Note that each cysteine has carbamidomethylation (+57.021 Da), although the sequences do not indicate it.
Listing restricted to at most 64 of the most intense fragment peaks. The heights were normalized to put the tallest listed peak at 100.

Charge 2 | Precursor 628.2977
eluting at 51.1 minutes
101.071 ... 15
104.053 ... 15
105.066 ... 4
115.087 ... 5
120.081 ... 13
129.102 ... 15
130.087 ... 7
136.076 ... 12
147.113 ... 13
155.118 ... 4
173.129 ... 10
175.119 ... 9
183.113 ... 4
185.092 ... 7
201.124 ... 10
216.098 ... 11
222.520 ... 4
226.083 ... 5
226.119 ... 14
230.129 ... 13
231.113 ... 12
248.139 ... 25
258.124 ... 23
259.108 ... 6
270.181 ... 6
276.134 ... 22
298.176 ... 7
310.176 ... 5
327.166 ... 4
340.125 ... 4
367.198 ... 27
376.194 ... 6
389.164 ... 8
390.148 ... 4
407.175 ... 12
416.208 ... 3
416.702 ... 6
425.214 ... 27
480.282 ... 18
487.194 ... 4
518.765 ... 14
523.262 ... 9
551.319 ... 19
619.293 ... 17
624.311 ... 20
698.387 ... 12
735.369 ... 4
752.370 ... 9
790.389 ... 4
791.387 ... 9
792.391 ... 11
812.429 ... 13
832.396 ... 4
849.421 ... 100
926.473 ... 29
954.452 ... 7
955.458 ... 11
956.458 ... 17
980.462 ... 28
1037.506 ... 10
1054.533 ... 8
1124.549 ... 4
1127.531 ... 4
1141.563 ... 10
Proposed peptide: QFMPQTFSGGR
Conf.: 99%
Calculated mass: 1254.5815 Da
Matched intensity: 51%
Backbone bonds with an ion: 8 of 10
Protein match: Kelch-like protein 21 (KLHL21, Q9UJP4)
Residues: 561-571
Measured neutral mass: 1254.581 Da
Residues whose order the peaks leave open: S8-G10
Ions assigned: 101.071 a1, 104.053 Imm-M, 120.081 Imm-F, 175.119 y1, 226.119 PQ internal, 248.139 a2, 258.124 b2-H2O, 259.108 b2-NH3, 276.134 b2, 327.166 PQT internal, 376.194 y4, 389.164 b3-H2O, 390.148 b3-NH3, 407.175 b3, 416.208 y8-H2O 2+, 416.702 y8-NH3 2+, 425.214 y8 2+, 523.262 y5, 619.293 prec-H2O 2+, 624.311 y6, 752.370 y7, 832.396 y8-NH3, 849.421 y8, 980.462 y9, 1127.531 y10

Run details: Organism of origin: Homo sapiens. The sample: material: bladder tissue; method: LC-MS/MS, Q Exactive HF. Peptides were produced with trypsin as the protease. Method used for fragmentation: HCD.